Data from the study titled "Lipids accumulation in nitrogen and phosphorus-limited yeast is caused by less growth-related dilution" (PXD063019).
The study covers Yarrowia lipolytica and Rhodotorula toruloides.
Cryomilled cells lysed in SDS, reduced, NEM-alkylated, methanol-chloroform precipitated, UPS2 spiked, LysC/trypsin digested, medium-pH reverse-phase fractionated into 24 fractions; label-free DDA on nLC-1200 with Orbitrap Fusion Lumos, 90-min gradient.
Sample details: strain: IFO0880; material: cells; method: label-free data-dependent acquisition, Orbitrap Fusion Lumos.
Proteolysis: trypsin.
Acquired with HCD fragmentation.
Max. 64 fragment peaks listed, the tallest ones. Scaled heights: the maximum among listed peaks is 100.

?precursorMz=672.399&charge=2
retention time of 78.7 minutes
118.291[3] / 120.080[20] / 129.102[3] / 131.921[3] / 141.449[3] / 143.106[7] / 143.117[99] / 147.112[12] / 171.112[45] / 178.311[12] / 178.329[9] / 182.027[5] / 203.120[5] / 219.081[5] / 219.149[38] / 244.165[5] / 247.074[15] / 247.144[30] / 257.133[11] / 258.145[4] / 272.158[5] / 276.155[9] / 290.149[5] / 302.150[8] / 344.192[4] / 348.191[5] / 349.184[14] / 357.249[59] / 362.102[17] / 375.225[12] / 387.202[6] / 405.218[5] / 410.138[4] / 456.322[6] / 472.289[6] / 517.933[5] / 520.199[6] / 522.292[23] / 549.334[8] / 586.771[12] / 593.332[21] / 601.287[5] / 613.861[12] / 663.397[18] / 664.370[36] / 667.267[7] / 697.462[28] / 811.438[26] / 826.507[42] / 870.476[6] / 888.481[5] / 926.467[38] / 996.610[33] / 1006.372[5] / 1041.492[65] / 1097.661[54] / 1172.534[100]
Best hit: VFTGIEGALVPLK, probability 0.99
PTMs: none; Formula: C64H106N14O17; Monoisotopic mass: 1342.7860 Da; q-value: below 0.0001; Measured neutral mass: 1342.783 Da; Specificity: one end was not made by the enzyme
Assignments: 120.080 immonium F; 129.102 y1-H2O; 147.112 y1; 219.149 a2; 247.144 b2; 348.191 b3; 357.249 y3; 387.202 b4-H2O; 405.218 b4; 456.322 y4; 549.334 y11 2+; 613.861 y12-H2O 2+; 663.397 parent-H2O 2+; 697.462 y7; 826.507 y8; 870.476 b9-H2O; 888.481 b9; 996.610 y10; 1097.661 y11